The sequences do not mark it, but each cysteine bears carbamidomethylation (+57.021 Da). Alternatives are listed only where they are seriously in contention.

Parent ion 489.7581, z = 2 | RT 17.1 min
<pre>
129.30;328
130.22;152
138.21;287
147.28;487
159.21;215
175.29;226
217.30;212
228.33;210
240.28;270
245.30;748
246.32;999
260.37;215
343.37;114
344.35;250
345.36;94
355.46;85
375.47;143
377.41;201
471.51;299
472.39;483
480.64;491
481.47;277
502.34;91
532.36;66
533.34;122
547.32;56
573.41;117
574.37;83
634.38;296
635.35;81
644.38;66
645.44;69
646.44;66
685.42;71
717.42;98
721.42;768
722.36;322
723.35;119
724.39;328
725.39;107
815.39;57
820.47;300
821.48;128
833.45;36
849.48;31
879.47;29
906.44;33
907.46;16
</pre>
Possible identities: {"ASSVSTAEVK": "95%"}
Modifications: none
Calculated mass: 977.5029 Da
Error: -1.3 ppm
Intensity explained: 37%
Backbone bonds with an ion: 6 of 9
Precursor neutral mass: 977.502 Da
Stretches of unproven order: A1-S2, S3-V4, E8-V9
Ion assignments:
y1-H2O	129.30
y1	147.28
b2	159.21
y2-H2O or b3-H2O	228.33
y2 or b3	246.32
y3	375.47
parent-H2O++	480.64
b6	533.34
y5	547.32
y6	634.38
y6 isotope	635.35
y8	820.47
y8 isotope	821.48

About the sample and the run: This sample is of Arabidopsis thaliana origin. Cleaved with trypsin. Mass spectrometer used: Orbitrap Fusion. The fragment scans are low resolution (about ±0.5 m/z).